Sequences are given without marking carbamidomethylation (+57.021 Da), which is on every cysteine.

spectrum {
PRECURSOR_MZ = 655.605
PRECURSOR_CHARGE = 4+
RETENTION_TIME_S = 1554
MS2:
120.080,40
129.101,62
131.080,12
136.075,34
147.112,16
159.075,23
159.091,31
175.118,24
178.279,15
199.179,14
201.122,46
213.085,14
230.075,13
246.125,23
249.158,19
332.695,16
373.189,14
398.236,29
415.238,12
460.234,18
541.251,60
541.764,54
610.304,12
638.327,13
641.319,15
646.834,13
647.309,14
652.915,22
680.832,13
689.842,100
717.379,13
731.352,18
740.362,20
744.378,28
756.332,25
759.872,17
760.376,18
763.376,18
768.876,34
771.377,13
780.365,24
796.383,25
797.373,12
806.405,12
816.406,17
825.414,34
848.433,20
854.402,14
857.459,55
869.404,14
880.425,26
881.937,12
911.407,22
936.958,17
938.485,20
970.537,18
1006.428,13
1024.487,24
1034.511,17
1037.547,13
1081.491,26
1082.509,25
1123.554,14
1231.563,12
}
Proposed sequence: GTEVTKQIIIGTPGTVLDWCFKR
Certainty: 99%
Modified residues: only the fixed ones
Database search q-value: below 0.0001
Source protein: ATP-dependent RNA helicase DDX25 (Ddx25, Q9QY15)
Location: 212-234
Observed mass: 2618.391 Da
Residues whose order the peaks leave open: G1-T2, E3-Q7, G14-T15, C20-K22
Peaks accounted for:
120.080 → immonium F
131.080 → a2
159.075 → b2
159.091 → immonium W
175.118 → y1
201.122 → VT internal
460.234 → y11+++
610.304 → y4
641.319 → y10++
680.832 → y11-H2O++
689.842 → y11++
731.352 → y12-H2O++
740.362 → y12++
744.378 → b7
759.872 → y13-H2O++
760.376 → y13-H2O++ iso1
768.876 → y13++
796.383 → y5
816.406 → y14-H2O++
825.414 → y14++
857.459 → b8
911.407 → y6
938.485 → y16++
970.537 → b9
1024.487 → y7
1123.554 → y8

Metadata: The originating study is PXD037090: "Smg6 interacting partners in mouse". In terms of species, the sample is from Mus musculus. Conditions of this sample: material: chromatoid body from testis; genotype: control (Smg6 floxed, Ngn3-Cre negative); extract: DDX4 immunoprecipitation (chromatoid body isolation). The digesting enzyme was trypsin. Data were collected with HCD fragmentation on LTQ Orbitrap Elite.